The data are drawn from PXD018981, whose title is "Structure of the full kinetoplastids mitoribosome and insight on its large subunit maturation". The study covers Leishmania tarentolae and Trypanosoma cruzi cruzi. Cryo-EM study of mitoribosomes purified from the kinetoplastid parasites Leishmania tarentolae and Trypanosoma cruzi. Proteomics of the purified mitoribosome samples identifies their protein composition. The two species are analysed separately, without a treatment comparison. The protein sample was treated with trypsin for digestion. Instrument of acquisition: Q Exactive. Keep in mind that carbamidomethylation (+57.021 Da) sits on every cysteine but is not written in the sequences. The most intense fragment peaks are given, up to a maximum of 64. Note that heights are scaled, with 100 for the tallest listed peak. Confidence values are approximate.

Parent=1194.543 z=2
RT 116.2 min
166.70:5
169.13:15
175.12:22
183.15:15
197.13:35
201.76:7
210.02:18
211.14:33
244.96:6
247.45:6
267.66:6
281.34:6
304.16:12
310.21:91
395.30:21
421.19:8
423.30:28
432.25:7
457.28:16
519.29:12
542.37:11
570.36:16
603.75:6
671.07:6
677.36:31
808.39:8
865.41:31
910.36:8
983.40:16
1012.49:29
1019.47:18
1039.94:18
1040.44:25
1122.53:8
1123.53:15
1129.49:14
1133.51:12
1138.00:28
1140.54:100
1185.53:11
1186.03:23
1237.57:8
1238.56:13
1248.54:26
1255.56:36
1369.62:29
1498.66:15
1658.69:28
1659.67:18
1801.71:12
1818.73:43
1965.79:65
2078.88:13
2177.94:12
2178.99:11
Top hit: IPVIFCCENN[Deamidated]QFGMGTSKER
Match confidence: 99%
Modified residues: deamidation on N10 | Chemical formula: C101H158N28O33S3 | Theoretical neutral mass: 2387.0708 Da | Share of listed intensity explained: 91% | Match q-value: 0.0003 | Order taken from the database: G15-T16
What each peak is: 175.12 (y1); 304.16 (y2); 432.25 (y3); 519.29 (y4); 677.36 (y6); 808.39 (y7); 865.41 (y8); 1012.49 (y9); 1140.54 (y10); 1255.56 (y11); 1369.62 (y12); 1498.66 (y13); 1658.69 (y14); 1818.73 (y15); 1965.79 (y16); 983.40 (y16++); 2078.88 (y17); 1039.94 (y17++); 2177.94 (y18); 1138.00 (y19++); 211.14 (b2); 310.21 (b3); 423.30 (b4); 570.36 (b5); 1019.47 (b8); 1133.51 (b9); 1248.54 (b10); 1122.53 (y10-H2O); 1123.53 (y10-NH3); 1237.57 (y11-H2O); 1238.56 (y11-NH3); 1801.71 (y15-NH3); 1129.49 (y19-NH3++); 183.15 (a2); 395.30 (a4); 542.37 (a5); 1185.53 (precursor-H2O++); 1186.03 (precursor-NH3++); 169.13 (int. PV-CO); 197.13 (int. PV); 421.19 (int. IFC); 457.28 (int. PVIF); 1040.44 (y17++ isotope)